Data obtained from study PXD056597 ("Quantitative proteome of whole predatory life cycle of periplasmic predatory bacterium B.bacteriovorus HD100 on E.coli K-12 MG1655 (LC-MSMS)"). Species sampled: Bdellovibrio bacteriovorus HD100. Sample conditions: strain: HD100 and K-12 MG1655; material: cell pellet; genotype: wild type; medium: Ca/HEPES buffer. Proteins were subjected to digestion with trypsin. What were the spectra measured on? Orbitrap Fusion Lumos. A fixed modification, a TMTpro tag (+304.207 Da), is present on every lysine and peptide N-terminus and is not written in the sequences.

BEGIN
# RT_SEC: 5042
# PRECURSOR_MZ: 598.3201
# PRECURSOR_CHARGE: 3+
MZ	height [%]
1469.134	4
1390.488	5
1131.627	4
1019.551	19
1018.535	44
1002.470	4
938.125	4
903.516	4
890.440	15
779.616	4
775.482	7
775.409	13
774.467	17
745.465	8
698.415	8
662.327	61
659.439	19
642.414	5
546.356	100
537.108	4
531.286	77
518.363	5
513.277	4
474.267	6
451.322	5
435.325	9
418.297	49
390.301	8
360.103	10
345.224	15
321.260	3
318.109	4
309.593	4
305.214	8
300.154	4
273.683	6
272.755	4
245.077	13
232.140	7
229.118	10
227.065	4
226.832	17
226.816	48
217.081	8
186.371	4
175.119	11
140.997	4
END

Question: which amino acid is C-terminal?
That is arginine (R).

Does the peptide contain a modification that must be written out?
No reportable modification.

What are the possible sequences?
LQIDEDLMGELGR
Confidence in the match: very strong
Also possible: none

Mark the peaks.
175.119 y1
217.081 DE-CO internal
227.065 DE-H2O internal
229.118 ID internal
232.140 y2
245.077 DE internal
300.154 GEL internal
305.214 tag ion
318.109 MGE internal
345.224 y3
360.103 DED internal
390.301 a1
418.297 b1
474.267 y4
513.277 y5-H2O
518.363 a2
531.286 y5
546.356 b2
642.414 b3-NH3
659.439 b3
662.327 y6
774.467 b4
775.409 y7
890.440 y8
903.516 b5
1018.535 b6
1131.627 b7

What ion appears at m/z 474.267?
The ion y4 accounts for m/z 474.267: the last 4 residues (ELGR), charge 1+.

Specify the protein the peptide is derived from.
Signal recognition particle protein (srp54, Q6ML93), residues 201 to 213.

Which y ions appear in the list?
y1, y2, y3, y4, y5, y6, y7 and y8.

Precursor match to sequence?
Theory gives m/z 598.3193; the error is then +1.3 ppm.